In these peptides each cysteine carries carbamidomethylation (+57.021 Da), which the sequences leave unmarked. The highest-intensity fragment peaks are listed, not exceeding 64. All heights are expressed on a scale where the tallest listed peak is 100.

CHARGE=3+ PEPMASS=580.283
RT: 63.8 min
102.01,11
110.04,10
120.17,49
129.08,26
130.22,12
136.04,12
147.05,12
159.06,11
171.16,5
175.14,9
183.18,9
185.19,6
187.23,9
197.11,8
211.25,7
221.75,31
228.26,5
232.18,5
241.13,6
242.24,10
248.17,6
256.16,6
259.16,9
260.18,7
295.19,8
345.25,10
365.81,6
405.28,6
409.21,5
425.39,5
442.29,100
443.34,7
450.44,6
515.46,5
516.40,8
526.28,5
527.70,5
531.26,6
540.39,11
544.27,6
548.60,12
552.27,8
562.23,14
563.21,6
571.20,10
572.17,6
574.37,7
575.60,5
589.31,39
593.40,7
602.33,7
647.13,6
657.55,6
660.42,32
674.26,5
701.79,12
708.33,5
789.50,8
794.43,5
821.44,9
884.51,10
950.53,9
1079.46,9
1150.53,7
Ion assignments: y1 +R 175.14 | y2 +G 232.18 | y3 +L 345.25 | y4 +P 442.29 | y4^2 221.75 | y5 +F 589.31 | y5^2 295.19 | y6 +A 660.42 | y7 +E 789.50 | b2 +IK 242.24 | b3 +Y 405.28 | b7 821.44 | b8 +E 950.53 | b9 +E 1079.46 | b9^2 540.39 | b10 +A 1150.53 | b6-18 674.26 | b9-18^2 531.26 | F immonium 120.17 | Y immonium 136.04 | y4 M+1 443.34
Candidate peptides:
1) IKYDDGEEEAFPLGR (almost certain)
Mods: none | Molecular formula: C77H115N19O27 | Theoretical neutral mass: 1737.8210 Da | Intensity explained: 52% | Bonds covered: 10 of 14 | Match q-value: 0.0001 | Precursor neutral mass: 1737.827 Da | Residues the ladder does not order: I1-K2, D4-E7

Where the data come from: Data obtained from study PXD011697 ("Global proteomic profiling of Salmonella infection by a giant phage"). The material is from Salmonella phage SPN3US. Conditions of this sample: material: cells; medium: M9CA medium with glucose. Protease: trypsin. Measured on Orbitrap Fusion Lumos. Low-resolution MS/MS; allow 0.5 m/z on fragment masses.